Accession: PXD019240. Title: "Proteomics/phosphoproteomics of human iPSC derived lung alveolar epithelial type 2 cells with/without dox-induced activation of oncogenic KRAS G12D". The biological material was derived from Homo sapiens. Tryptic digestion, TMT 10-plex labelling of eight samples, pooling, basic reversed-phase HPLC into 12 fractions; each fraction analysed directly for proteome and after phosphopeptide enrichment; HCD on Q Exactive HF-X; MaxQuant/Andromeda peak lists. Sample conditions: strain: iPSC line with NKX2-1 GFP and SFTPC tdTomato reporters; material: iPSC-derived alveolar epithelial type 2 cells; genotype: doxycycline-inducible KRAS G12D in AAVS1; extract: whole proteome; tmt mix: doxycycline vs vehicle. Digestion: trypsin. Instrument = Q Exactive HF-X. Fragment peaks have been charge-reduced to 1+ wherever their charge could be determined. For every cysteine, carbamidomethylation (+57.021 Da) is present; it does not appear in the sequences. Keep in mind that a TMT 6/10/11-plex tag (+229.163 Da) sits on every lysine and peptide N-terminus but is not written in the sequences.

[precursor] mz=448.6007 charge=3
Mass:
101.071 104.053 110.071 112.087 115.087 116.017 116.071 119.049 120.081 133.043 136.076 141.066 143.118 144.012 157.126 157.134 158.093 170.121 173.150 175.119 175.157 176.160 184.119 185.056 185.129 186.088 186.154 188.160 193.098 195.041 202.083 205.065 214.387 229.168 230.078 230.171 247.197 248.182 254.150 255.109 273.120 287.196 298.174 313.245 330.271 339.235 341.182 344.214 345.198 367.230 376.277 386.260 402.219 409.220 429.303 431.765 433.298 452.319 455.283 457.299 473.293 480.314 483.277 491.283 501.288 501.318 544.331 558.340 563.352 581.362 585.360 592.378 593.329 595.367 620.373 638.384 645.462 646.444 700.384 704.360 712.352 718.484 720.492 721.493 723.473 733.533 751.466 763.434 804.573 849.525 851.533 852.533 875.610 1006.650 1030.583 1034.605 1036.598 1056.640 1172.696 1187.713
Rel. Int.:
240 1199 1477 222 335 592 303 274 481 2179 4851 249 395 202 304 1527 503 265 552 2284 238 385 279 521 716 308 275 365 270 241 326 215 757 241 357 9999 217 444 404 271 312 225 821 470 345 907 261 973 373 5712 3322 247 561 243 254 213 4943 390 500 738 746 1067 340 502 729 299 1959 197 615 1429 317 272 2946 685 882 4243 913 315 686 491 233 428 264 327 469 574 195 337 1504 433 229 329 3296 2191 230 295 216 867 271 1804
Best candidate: HITGLCGK (secure, 99%)
Mods: only the fixed ones
Formula: C53[13C]8H104N14[15N]2O15S
Precursor error: +0.4 ppm
Backbone bonds with an ion: 7 of 7
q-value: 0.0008
Protein: Small ribosomal subunit protein bS18m (MRPS18C, Q9Y3D5)
Protein's organism: Homo sapiens
Stretches of unproven order: none
Ions assigned:
230.171 → intact tag
367.230 → b1
433.298 → y2
638.384 → b4
376.277 → y1
593.329 → y3
133.043 → imm(C(cam))
110.071 → imm(H)
581.362 → b3
480.314 → b2
339.235 → a1
620.373 → b4-H2O
563.352 → b3-H2O
723.473 → a5
452.319 → a2
345.198 → y4-NH3++
763.434 → y5
184.119 → b1++
751.466 → b5